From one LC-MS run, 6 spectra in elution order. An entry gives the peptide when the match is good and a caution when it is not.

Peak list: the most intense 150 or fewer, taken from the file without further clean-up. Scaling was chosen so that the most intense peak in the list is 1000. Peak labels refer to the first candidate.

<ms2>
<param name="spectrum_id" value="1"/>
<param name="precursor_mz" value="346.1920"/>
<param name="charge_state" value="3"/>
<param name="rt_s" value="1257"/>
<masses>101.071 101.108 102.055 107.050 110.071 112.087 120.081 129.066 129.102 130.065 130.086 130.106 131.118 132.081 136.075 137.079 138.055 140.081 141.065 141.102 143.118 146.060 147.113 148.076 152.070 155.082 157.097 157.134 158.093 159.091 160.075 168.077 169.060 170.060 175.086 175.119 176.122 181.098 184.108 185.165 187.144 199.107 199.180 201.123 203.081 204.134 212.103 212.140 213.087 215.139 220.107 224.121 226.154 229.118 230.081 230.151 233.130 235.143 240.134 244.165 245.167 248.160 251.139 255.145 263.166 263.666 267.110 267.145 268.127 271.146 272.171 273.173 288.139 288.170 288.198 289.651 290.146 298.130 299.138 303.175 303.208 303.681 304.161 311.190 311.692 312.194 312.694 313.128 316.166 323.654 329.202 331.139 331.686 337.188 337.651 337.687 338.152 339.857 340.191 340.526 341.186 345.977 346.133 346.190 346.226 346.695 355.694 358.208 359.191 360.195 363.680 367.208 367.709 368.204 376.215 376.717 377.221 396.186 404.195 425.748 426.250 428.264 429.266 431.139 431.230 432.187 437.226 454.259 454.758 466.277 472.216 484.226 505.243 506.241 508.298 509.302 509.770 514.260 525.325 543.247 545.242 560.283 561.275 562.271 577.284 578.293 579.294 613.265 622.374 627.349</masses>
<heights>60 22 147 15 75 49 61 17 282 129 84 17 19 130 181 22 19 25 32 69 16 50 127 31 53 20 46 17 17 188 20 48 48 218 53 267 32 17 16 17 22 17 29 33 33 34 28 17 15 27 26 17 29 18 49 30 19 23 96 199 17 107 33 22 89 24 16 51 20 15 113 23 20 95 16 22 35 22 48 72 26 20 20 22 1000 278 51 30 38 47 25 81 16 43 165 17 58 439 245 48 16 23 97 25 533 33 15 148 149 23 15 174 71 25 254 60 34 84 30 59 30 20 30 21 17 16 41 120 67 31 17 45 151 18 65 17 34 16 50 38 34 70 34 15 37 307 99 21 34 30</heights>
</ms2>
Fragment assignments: 311.69: y5++, 339.86: parent-H2O+++, 312.19: y5++ isotope, 175.12: y1+, 376.22: y6++, 340.19: parent-H2O+++ isotope, 367.21: y6-H2O++, 102.06: Imm-E, 454.26: y8++, 272.17: y2+, 263.17: y4++, 396.19: b4-H2O+, 303.18: y5-NH3++, 367.71: y6-H2O++ isotope, 454.76: y8++ isotope, 508.30: y4-NH3+, 376.72: y6++ isotope, 101.07: a1+, 425.75: y7++, 312.69: y5++ 2nd isotope, 267.15: b3-H2O+, 525.33: y4+, 112.09: Imm-R-NH3, 169.06: b2-NH3+, 168.08: b2-H2O+, 340.53: parent-H2O+++ 2nd isotope, 622.37: y5+, 377.22: y6++ 2nd isotope, 176.12: y1+ isotope, 426.25: y7++ isotope, 263.67: y4++ isotope, 273.17: y2+ isotope, 255.15: y2-NH3+, 268.13: b3-NH3+, 431.23: b8++, 509.30: y4-NH3+ isotope, 158.09: a2+
Suggested sequence: QGVEPPRPR selected as M+1 [fairly confident]
Mods: none
Chemical formula: C44H74N16O13
Theoretical neutral mass: 1034.5621 Da
Intensity explained: 41%
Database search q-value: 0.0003

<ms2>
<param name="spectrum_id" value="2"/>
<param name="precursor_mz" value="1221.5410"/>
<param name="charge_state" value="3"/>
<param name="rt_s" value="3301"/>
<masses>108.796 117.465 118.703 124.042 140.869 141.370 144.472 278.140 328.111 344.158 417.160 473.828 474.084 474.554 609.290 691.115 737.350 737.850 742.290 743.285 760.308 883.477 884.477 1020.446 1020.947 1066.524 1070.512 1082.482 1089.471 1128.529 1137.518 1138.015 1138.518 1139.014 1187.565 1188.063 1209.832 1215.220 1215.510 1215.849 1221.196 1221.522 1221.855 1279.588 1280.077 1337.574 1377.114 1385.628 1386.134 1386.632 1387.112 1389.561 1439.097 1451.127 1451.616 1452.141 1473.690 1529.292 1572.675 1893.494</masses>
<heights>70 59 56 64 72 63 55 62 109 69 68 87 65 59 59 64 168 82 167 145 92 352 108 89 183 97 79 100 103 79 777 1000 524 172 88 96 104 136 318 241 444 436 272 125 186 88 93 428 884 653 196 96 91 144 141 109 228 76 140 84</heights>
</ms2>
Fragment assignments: 1138.02: y21++ isotope, 1386.13: y26++ isotope, 1137.52: y21++, 1386.63: y26++ 2nd isotope, 1138.52: y21++ 2nd isotope, 1385.63: y26++, 883.48: y8+, 1473.69: y14+, 1020.95: y19++ isotope, 1139.01: y21++ 3rd isotope, 737.35: y14++, 742.29: b8-H2O+, 1451.13: y27++, 1572.68: b31-NH3++, 1215.22: parent-NH3+++, 1279.59: y24++, 328.11: b3-H2O+, 884.48: y8+ isotope, 1389.56: b27++, 1377.11: y26-NH3++, 760.31: b8+, 1020.45: y19++, 737.85: y14++ isotope, 1128.53: y10-NH3+, 344.16: int ATGN, 417.16: b4+
Suggested sequence: ESEATGNAMPDNAVPHGEENHPSSGFDGQVVSHTR selected as M+2 [tentative]

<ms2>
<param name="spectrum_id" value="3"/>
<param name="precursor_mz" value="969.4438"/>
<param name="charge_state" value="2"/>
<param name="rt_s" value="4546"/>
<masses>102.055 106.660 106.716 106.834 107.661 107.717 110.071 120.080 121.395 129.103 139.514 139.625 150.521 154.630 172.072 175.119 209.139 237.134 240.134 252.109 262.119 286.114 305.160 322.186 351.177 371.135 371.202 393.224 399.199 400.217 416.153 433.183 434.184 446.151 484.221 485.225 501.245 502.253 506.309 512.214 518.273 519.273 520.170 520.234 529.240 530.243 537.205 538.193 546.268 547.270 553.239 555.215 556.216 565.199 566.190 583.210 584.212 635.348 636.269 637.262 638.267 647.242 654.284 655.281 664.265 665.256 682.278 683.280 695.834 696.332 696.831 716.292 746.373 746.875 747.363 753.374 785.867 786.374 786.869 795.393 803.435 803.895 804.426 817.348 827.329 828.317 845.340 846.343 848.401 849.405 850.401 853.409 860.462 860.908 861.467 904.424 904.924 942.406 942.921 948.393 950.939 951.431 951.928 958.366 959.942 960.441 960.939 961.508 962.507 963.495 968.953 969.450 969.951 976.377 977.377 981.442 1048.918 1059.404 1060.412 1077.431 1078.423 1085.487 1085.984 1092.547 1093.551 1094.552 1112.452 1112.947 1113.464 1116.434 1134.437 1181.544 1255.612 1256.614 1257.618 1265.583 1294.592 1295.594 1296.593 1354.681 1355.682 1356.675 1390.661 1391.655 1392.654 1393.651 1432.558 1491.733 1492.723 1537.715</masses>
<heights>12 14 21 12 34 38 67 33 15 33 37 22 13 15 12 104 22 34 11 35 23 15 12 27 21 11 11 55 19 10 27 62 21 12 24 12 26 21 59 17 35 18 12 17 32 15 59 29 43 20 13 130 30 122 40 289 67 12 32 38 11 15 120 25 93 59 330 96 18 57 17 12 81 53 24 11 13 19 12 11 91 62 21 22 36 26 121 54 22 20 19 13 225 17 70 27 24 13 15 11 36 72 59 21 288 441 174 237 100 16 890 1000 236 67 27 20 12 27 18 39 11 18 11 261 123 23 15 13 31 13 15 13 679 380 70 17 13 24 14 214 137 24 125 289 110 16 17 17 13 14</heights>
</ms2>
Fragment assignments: 1255.61: y11+, 960.44: parent-NH3++, 1256.61: y11+ isotope, 682.28: b6+, 583.21: b5+, 959.94: parent-H2O++, 1092.55: y10+, 961.51: y9+, 860.46: y8+, 1354.68: y12+, 960.94: parent-NH3++ isotope, 1355.68: y12+ isotope, 555.22: a5+, 1093.55: y10+ isotope, 565.20: b5-H2O+, 845.34: b7+, 654.28: a6+, 175.12: y1+, 962.51: y9+ isotope, 683.28: b6+ isotope, 664.27: b6-H2O+, 803.44: y7+, 746.37: y13++, 1257.62: y11+ 2nd isotope, 861.47: y8+ isotope, 110.07: Imm-H, 584.21: b5+ isotope, 976.38: b8+, 506.31: y4+, 665.26: b6-NH3+, 393.22: y3+, 846.34: b7+ isotope, 746.88: y13++ isotope, 1077.43: b9+, 827.33: b7-H2O+, 252.11: int NH, 237.13: int HV, 120.08: Imm-F, 556.22: a5+ isotope, 904.42: y16++, 322.19: y2+, 977.38: b8+ isotope, 828.32: b7-NH3+, 904.92: y16++ isotope, 1356.68: y12+ 2nd isotope, 1094.55: y10+ 2nd isotope, 817.35: a7+, 209.14: int HV-CO, 351.18: int NHV, 958.37: b8-H2O+, 860.91: y15++, 1491.73: y13+, 1116.43: b10-H2O+, 446.15: b4+, 102.06: a1+, 635.35: y5+, 305.16: y2-NH3+, 716.29: b13++
Suggested sequence: ESDNHVYMTGPAEIAFR selected as M+1 [confident]
Mods: none
Chemical formula: C84H125N23O28S
Theoretical neutral mass: 1935.8785 Da
Intensity explained: 57%
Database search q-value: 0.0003

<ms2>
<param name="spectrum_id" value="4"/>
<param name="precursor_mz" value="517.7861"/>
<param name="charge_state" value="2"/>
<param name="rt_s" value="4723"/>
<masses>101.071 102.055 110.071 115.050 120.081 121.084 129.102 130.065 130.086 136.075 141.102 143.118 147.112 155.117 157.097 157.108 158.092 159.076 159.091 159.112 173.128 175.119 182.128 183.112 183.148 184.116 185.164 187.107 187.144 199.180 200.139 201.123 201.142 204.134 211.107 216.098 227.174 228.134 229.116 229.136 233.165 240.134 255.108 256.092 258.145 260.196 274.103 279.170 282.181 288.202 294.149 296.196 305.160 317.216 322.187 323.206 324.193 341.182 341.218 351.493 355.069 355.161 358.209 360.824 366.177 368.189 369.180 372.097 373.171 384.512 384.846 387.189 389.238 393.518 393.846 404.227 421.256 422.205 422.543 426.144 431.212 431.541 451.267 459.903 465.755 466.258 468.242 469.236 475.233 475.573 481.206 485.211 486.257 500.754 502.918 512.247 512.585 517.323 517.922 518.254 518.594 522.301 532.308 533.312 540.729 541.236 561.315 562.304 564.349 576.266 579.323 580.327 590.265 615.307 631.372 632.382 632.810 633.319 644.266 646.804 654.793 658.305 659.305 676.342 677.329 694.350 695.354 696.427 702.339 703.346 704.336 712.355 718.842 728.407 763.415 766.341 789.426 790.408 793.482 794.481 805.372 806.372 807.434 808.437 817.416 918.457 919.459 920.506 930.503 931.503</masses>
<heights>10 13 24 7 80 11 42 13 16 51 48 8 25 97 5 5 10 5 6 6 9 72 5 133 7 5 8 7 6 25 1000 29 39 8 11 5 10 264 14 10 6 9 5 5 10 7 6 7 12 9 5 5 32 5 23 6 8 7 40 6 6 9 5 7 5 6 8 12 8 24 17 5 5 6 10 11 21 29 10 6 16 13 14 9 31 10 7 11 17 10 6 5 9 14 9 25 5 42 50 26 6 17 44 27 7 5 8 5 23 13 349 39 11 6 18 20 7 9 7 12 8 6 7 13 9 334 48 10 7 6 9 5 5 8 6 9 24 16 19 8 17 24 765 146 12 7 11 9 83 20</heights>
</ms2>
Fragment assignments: 200.14: a2+, 807.43: y7+, 579.32: y5+, 694.35: y6+, 228.13: b2+, 808.44: y7+ isotope, 183.11: int TV-H2O, 120.08: Imm-F, 175.12: y1+, 695.35: y6+ isotope, 341.22: b3+, 201.14: a2+ isotope, 580.33: y5+ isotope, 305.16: y2-NH3+, 201.12: int TV, 199.18: int IL-CO, 789.43: y7-H2O+, 322.19: y2+, 421.26: y3+, 522.30: y4+, 790.41: y7-NH3+, 229.12: int LN(+0.98), 676.34: y6-H2O+, 211.11: b2-NH3+, 121.08: Imm-F isotope, 258.15: int GTV, 229.14: b2+ isotope, 158.09: y1-NH3+, 227.17: int IL, 173.13: int TV-CO, 677.33: y6-NH3+, 240.13: int GTV-H2O, 561.32: y5-H2O+, 324.19: b3-NH3+, 373.17: int N(+0.98)GTV, 323.21: b3-H2O+, 274.10: int N(+0.98)GT, 256.09: int N(+0.98)GT-H2O, 387.19: int LN(+0.98)GT, 159.08: int GT, 157.11: y1-H2O+, 184.12: int TV-H2O isotope
Suggested sequence: NILN(+0.98)GTVFR [confident]
Mods: deamidation on N4
Chemical formula: C46H75N13O14
Theoretical neutral mass: 1033.5556 Da
Intensity explained: 71%
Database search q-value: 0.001

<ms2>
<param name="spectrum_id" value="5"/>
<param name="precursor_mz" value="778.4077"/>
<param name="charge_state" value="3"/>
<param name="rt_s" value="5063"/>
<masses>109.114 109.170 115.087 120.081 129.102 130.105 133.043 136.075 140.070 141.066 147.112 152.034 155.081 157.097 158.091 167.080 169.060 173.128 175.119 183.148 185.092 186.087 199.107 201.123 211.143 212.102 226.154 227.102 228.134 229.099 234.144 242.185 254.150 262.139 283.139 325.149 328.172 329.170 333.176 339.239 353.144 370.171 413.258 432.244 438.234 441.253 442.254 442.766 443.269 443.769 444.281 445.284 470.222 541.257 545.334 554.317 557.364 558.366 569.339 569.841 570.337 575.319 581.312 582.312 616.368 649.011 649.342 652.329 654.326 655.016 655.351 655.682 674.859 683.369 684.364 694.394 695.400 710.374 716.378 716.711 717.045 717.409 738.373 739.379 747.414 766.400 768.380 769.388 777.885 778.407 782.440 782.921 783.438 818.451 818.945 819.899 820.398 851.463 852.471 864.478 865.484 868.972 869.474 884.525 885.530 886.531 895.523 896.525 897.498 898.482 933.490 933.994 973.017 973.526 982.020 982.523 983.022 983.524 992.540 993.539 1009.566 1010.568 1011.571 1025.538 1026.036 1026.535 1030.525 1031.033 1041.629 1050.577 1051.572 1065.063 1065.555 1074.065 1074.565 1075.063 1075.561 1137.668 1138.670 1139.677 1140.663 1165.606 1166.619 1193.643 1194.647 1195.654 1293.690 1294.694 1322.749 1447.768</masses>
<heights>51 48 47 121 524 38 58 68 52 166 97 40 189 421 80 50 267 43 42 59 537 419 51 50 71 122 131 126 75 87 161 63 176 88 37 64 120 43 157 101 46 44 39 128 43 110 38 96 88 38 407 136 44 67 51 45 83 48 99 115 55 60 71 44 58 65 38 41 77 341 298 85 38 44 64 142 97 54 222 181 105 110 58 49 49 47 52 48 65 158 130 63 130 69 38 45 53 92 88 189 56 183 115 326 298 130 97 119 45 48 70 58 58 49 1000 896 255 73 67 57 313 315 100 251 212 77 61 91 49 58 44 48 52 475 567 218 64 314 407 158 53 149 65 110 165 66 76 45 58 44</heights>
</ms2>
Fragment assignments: 982.02: y19++, 982.52: y19++ isotope, 1074.57: y21++ isotope, 129.10: y1-H2O+, 1074.07: y21++, 186.09: b2+, 169.06: b2-NH3+, 983.02: y19++ 2nd isotope, 1025.54: y20++, 716.38: y21+++, 1075.06: y21++ 2nd isotope, 1026.04: y20++ isotope, 864.48: y8+, 868.97: y17++, 716.71: y21+++ isotope, 333.18: y3+, 1165.61: y11+, 432.24: y4+, 120.08: Imm-F, 869.47: y17++ isotope, 717.41: y7+, 717.05: y21+++ 2nd isotope, 147.11: y1+, 262.14: y2+, 158.09: a2+, 1026.54: y20++ 2nd isotope, 1293.69: y12+, 983.52: y19++ 3rd isotope, 933.49: y18++, 818.45: y16++, 1166.62: y11+ isotope, 1075.56: y21++ 3rd isotope, 782.92: y15++, 1050.58: y10+, 933.99: y18++ isotope, 616.37: y6+, 973.02: y19-H2O++, 865.48: y8+ isotope, 545.33: y5+, 973.53: y19-H2O++ isotope, 747.41: y14++, 1065.06: y21-H2O++, 353.14: b4-NH3+, 1294.69: y12+ isotope, 470.22: int PETAA, 1051.57: y10+ isotope, 370.17: b4+, 130.11: y1-H2O+ isotope, 283.14: b3+
Suggested sequence: ANPSPETAASLKDSVFTAIVADK selected as M+1 [confident]
Mods: none
Chemical formula: C102H166N26O36
Theoretical neutral mass: 2331.1958 Da
Intensity explained: 43%
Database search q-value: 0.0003

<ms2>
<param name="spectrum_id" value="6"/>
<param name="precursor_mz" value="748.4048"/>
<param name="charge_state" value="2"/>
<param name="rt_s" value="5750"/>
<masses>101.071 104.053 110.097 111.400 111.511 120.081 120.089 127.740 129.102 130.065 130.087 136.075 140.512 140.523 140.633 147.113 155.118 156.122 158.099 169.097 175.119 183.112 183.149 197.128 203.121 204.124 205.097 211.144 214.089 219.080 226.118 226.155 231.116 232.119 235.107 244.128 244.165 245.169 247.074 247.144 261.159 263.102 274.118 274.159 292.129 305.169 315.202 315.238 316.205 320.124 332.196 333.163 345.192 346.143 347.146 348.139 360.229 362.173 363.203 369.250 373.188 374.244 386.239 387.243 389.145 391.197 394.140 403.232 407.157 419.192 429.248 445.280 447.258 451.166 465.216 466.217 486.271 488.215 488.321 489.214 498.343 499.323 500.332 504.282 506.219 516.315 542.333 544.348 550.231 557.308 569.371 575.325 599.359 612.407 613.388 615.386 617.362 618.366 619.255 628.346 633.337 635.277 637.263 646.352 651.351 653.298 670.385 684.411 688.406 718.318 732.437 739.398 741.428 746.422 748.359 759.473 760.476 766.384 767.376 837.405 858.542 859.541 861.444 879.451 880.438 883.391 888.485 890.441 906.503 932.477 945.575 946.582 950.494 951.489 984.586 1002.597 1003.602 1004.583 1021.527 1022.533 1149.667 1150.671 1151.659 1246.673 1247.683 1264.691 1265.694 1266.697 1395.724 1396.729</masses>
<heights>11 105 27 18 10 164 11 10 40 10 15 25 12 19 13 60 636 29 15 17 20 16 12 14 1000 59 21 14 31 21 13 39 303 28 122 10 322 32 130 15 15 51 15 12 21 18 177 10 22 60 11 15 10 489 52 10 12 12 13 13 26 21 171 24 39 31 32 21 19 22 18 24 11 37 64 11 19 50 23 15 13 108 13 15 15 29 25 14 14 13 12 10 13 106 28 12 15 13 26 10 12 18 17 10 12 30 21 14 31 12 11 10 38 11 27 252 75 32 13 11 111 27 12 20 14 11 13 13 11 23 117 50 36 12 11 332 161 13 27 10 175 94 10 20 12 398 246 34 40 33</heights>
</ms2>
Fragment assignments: 203.12: a2+, 346.14: b3+, 1264.69: y12+, 1002.60: y10+, 244.17: y2+, 231.12: b2+, 759.47: y7+, 1265.69: y12+ isotope, 315.20: y3+, 1149.67: y11+, 386.24: y4+, 120.08: Imm-F, 1003.60: y10+ isotope, 247.07: int MD, 235.11: int DF-CO, 945.58: y9+, 858.54: y8+, 499.32: y5+, 612.41: y6+, 104.05: Imm-M, 1150.67: y11+ isotope, 760.48: y7+ isotope, 320.12: int DFG, 147.11: y1+, 204.12: a2+ isotope, 347.15: b3+ isotope, 263.10: int DF, 946.58: y9+ isotope, 129.10: y1-H2O+, 1395.72: y13+, 226.16: y2-H2O+, 451.17: int MDFG, 1266.70: y12+ 2nd isotope, 1396.73: y13+ isotope, 394.14: int MDF, 245.17: y2+ isotope, 391.20: int FGSV, 232.12: b2+ isotope, 859.54: y8+ isotope, 619.26: b6-H2O+, 445.28: int FLLA, 387.24: y4+ isotope, 316.21: y3+ isotope, 374.24: int FLL, 292.13: int FGS, 205.10: int FG, 219.08: int MD-CO, 1246.67: y12-H2O+, 407.16: int DFGS, 637.26: b6+, 169.10: int AP, 274.12: int FGS-H2O, 261.16: int FL, 247.14: int VF, 130.09: y1-NH3+, 550.23: b5+, 369.25: int LLAA, 226.12: int GSV-H2O, 718.32: b7-H2O+, 360.23: int VFL, 1247.68: y12-H2O+ isotope, 984.59: y10-H2O+, 447.26: int SVFL, 244.13: int GSV
Suggested sequence: VMDFGSVFLLAAPK selected as M+1 [confident]
Mods: none
Chemical formula: C71H111N15O18S
Theoretical neutral mass: 1493.7952 Da
Intensity explained: 75%
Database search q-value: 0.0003

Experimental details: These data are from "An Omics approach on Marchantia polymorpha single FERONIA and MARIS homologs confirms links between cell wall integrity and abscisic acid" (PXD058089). This one is from Marchantia polymorpha. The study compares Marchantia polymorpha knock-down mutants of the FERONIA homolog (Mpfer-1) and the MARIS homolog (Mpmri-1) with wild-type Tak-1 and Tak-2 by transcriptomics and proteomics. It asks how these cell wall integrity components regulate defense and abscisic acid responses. The sample: run type: fraction series; material: thallus with rhizoids; pooled conditions: Tak-1, Tak-2, Mpfer-1, Mpmri-1; extract: strong cation exchange fractionation; fraction: SCX fraction 8. The digestion used trypsin. Measured on Q Exactive Plus (HCD).